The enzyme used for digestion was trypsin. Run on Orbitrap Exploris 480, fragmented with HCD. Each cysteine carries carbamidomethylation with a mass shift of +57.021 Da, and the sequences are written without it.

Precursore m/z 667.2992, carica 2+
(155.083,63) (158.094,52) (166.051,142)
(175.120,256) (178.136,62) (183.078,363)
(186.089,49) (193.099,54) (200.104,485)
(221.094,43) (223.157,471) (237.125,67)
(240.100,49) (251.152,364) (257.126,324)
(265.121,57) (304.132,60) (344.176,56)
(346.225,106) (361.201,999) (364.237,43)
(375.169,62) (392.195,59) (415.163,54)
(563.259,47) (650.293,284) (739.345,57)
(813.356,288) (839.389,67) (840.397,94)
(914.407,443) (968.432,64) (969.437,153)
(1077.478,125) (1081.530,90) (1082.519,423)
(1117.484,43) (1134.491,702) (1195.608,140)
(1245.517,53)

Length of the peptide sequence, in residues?
11 amino acid residues.

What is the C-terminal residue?
Arginine (R).

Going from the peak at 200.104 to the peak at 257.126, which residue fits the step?
Spacing 57.022 -> glycine (G), residue mass 57.021.

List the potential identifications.
AQGYTYSSDWR
Probability correct: 99%

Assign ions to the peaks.
175.120 (y(1)), 361.201 (y(2)), 563.259 (y(4)), 650.293 (y(5)), 813.356 (y(6)), 914.407 (y(7)), 1077.478 (y(8)), 1134.491 (y(9)), 200.104 (b(2)), 257.126 (b(3)), 158.094 (y(1)-NH3), 344.176 (y(2)-NH3), 1245.517 (y(10)-NH3), 183.078 (b(2)-NH3), 240.100 (b(3)-NH3), 186.089 (internal-QG), 193.099 (internal-GY-CO), 221.094 (internal-GY), 237.125 (internal-YT-CO), 265.121 (internal-YT)